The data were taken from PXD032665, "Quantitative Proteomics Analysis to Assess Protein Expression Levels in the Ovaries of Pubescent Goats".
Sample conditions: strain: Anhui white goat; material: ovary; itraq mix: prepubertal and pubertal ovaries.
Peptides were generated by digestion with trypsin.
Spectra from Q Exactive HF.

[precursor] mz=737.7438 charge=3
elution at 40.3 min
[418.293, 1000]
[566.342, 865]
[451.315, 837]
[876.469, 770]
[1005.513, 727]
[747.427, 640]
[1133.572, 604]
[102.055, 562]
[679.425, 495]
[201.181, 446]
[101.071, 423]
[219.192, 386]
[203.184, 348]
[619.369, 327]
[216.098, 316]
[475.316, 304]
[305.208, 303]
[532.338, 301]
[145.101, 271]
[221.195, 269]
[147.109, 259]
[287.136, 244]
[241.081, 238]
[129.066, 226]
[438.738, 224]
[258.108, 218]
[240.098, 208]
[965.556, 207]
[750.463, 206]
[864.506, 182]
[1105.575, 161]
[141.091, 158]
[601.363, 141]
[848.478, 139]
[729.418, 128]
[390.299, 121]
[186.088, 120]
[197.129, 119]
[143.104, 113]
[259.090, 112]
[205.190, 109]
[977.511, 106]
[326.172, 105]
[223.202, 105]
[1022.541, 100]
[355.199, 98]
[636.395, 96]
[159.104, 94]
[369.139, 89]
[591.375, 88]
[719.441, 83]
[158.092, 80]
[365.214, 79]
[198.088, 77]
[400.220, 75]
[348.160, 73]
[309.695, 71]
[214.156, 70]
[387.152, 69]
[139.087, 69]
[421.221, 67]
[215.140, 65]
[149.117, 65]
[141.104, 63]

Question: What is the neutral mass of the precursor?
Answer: 2210.210 Da [(m/z − 1.00728) × 3].

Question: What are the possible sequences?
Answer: [iTRAQ8plex]-LGGSQEEQITNAIDK[iTRAQ8plex] (highly likely)

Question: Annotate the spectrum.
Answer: 101.07 = immonium Q, 102.06 = immonium E, 158.09 = internal NA-28, 186.09 = internal NA, 197.13 = internal IT-18, 198.09 = internal SQ-18, 215.14 = internal IT, 216.10 = internal SQ, 240.10 = internal QE-18, 241.08 = internal EE-18, 258.11 = internal QE, 259.09 = internal EE, 287.14 = internal TNA, 369.14 = internal QEE-18, 387.15 = internal QEE, 390.30 = a1, 400.22 = internal ITNA, 418.29 = b1, 451.32 = y1, 475.32 = b2, 532.34 = b3, 566.34 = y2, 591.38 = a4, 601.36 = b4-18, 619.37 = b4, 679.43 = y3, 729.42 = b5-18, 747.43 = b5, 750.46 = y4, 848.48 = a6, 864.51 = y5, 876.47 = b6, 965.56 = y6, 977.51 = a7, 1005.51 = b7, 1105.58 = a8, 1133.57 = b8